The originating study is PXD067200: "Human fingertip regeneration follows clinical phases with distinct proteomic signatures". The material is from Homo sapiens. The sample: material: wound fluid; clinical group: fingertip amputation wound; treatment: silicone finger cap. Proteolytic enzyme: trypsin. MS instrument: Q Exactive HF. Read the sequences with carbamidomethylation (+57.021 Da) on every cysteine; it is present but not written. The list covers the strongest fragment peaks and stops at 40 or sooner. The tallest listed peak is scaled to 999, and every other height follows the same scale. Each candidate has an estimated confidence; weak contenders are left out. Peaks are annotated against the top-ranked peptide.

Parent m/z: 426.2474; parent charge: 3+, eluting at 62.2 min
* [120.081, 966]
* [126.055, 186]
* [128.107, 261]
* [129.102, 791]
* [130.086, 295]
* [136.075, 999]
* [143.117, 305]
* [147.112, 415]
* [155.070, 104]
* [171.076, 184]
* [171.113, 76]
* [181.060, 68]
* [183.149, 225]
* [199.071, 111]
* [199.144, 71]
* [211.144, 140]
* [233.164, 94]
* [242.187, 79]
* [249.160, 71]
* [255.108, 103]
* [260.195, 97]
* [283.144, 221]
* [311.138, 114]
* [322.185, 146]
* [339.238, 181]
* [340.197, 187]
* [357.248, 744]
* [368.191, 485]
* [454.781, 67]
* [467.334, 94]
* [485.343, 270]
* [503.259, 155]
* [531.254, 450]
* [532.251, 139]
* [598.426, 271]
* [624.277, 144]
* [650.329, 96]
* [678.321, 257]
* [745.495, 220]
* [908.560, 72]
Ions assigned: 147.112 -> y1 | 260.195 -> y2 | 357.248 -> y3 | 485.343 -> y4 | 598.426 -> y5 | 745.495 -> y6 | 908.560 -> y7 | 454.781 -> y7 2+ | 199.071 -> b2 | 129.102 -> y1-H2O | 130.086 -> y1-NH3 | 242.187 -> y2-H2O | 339.238 -> y3-H2O | 467.334 -> y4-H2O | 181.060 -> b2-H2O | 171.076 -> a2 | 143.117 -> internal GL-CO | 171.113 -> internal GL | 183.149 -> internal PL-CO | 211.144 -> internal PL | 283.144 -> internal YF-CO | 311.138 -> internal YF | 120.081 -> immonium F | 136.075 -> immonium Y
Interpretation: (-17.03)-QSGLYFIKPLK
Conf.: near certain
Modified residues: cyclisation to pyroglutamate on the N-terminus; Molecular formula: C63H97N13O15; Calculated mass: 1275.7227 Da; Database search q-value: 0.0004; Observed mass: 1275.720 Da